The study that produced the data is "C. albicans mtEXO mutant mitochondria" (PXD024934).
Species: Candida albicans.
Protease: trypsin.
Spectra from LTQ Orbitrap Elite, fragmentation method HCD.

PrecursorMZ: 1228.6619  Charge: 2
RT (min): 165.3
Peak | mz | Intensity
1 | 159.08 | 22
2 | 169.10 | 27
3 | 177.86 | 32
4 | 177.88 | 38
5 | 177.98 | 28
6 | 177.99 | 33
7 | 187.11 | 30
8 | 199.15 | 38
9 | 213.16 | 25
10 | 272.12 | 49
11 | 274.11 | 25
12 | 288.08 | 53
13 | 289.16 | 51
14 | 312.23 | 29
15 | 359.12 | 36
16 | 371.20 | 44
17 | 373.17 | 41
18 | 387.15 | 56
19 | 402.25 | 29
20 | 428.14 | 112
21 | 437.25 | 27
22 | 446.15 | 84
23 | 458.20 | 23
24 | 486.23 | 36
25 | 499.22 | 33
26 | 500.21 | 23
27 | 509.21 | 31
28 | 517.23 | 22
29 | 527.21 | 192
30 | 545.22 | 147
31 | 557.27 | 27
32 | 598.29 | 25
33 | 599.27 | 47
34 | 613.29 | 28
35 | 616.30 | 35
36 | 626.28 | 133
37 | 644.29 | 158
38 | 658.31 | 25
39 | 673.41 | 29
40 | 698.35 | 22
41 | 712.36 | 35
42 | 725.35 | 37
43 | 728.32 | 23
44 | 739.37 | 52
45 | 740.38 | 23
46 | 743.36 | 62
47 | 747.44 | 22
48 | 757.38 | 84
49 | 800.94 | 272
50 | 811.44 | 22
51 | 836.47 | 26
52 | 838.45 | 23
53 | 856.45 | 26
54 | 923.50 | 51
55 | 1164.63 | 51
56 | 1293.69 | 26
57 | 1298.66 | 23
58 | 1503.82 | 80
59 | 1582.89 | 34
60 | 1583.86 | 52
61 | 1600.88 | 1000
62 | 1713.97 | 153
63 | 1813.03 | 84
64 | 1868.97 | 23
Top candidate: VSADGDVVLPPLEQLSYSALLGGR
Confidence: firm
Formula: C109H178N28O36
Calculated monoisotopic mass: 2455.2959 Da
Cleavages seen: 14 of 23
Protein's organism: Candida albicans
Observed mass: 2455.309 Da
Order taken from the database: V1-S2, A3-D4, G5-D6, P11-L12, Q14-L15, S18-L20, G22-R24
Identified fragments: y15 at 1600.88, y15++ at 800.94, b6-H2O at 527.21, b7 at 644.29, y16 at 1713.97, b6 at 545.22, b7-H2O at 626.28, y17 at 1813.03, y14 at 1503.82, b8 at 743.36, DGDV internal at 387.15, DGD internal at 288.08, y15-NH3 at 1583.86, y9 at 923.50, y11 at 1164.63, y3 at 289.16, GDV internal at 272.12, LEQ internal at 371.20, b4 at 373.17, VV internal at 199.15, b8-H2O at 725.35, ADGD internal at 359.12, a7 at 616.30, b2 at 187.11, VVL internal at 312.23, y4 at 402.25, y7 at 673.41, b2-H2O at 169.10, y8 at 836.47, y12 at 1293.69, b9 at 856.45, SAD internal at 274.11, VL internal at 213.16, b9-H2O at 838.45, SA internal at 159.08, a6 at 517.23